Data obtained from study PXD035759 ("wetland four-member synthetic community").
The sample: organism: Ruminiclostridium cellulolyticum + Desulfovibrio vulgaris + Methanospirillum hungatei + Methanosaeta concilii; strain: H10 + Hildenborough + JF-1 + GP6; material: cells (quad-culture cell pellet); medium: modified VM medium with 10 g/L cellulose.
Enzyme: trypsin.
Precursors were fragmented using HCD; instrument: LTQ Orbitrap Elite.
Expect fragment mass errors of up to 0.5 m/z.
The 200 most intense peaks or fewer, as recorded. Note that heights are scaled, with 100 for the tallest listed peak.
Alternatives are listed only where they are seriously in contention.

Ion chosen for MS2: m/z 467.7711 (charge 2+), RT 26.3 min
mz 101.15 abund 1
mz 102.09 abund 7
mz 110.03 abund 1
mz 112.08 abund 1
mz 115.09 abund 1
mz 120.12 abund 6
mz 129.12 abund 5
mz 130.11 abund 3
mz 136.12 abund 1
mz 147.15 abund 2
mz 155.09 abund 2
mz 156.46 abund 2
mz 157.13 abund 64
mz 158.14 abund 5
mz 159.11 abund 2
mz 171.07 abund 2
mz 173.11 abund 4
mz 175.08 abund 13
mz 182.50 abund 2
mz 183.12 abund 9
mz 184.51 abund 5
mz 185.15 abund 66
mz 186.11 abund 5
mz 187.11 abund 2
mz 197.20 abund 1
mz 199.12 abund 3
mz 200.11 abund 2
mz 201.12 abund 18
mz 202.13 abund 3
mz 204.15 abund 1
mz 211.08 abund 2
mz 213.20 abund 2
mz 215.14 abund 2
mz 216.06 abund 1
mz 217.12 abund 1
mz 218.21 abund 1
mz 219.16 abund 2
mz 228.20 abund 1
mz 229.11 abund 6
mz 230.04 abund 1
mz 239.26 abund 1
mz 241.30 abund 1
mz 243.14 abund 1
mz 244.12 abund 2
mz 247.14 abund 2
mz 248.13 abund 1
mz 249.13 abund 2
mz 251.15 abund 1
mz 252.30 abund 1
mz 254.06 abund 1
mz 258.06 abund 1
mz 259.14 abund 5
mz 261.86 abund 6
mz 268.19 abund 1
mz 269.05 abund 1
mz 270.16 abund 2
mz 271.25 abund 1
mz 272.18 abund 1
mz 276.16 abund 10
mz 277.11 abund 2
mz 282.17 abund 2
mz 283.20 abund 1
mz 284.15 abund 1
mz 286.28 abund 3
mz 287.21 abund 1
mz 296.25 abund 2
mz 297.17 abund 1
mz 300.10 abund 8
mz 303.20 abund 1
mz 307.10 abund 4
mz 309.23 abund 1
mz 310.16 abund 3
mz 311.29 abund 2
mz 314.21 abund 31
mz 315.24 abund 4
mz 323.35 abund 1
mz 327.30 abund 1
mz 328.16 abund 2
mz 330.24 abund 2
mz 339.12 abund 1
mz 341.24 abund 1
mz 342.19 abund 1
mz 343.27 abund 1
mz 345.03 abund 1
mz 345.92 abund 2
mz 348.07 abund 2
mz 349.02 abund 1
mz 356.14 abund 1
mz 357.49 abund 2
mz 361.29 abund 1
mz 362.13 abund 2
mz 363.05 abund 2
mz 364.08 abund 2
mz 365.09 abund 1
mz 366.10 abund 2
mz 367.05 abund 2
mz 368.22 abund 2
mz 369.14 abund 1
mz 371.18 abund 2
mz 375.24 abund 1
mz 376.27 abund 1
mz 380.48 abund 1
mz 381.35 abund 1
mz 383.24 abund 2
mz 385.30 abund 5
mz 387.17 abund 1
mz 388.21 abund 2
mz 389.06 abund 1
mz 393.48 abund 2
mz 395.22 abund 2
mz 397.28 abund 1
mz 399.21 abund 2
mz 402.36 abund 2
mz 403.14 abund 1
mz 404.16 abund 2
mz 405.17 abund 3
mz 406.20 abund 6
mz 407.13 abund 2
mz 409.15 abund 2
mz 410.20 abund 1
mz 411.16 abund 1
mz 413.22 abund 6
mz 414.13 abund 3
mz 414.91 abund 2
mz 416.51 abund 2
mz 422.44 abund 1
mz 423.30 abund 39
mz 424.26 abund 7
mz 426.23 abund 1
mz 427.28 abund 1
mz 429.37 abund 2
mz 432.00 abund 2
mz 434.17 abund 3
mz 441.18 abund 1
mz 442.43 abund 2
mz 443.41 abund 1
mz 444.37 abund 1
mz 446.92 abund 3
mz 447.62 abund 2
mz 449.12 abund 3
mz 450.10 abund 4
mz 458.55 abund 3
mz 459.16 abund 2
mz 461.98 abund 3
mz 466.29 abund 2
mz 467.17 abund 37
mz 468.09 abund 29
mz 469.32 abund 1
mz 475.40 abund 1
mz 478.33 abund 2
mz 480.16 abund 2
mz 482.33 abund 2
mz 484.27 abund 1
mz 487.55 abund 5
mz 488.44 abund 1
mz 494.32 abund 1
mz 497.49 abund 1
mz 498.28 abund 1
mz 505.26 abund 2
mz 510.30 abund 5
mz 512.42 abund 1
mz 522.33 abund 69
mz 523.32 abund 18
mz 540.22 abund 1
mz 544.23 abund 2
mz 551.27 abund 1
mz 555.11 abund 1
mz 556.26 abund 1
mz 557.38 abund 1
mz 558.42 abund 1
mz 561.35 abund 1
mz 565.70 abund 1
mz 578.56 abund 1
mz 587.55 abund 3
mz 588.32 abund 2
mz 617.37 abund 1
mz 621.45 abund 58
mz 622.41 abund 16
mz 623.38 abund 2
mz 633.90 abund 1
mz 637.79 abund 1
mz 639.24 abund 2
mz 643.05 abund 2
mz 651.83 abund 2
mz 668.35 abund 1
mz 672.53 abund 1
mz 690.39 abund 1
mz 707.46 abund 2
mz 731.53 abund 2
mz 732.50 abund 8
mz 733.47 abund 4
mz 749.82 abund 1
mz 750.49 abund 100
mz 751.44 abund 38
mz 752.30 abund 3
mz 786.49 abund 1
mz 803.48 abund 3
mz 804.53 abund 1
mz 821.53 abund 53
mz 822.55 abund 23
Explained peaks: 175.08 y1; 276.16 y2; 423.30 y3; 522.33 y4; 621.45 y5; 750.49 y6; 821.53 y7; 185.15 b2; 314.21 b3; 413.22 b4; 259.14 y2-NH3; 406.20 y3-NH3; 505.26 y4-NH3; 803.48 y7-H2O; 296.25 b3-H2O; 157.13 a2; 286.28 a3; 385.30 a4; 732.50 a7 or y6-H2O; 120.12 imm F; 407.13 y3-NH3 iso1; 424.26 y3 iso1; 523.32 y4 iso1; 622.41 y5 iso1; 751.44 y6 iso1; 804.53 y7-H2O iso1; 822.55 y7 iso1
Top hit: LAEVVFTR, probability 0.99
Modified residues: none; Calculated monoisotopic mass: 933.5284 Da; Bond coverage: 7 of 7; From protein: Protein translocase subunit SecE (secE, B8I5B3); Location: 69-76; Organism: Ruminiclostridium cellulolyticum; Order not shown by the fragments: none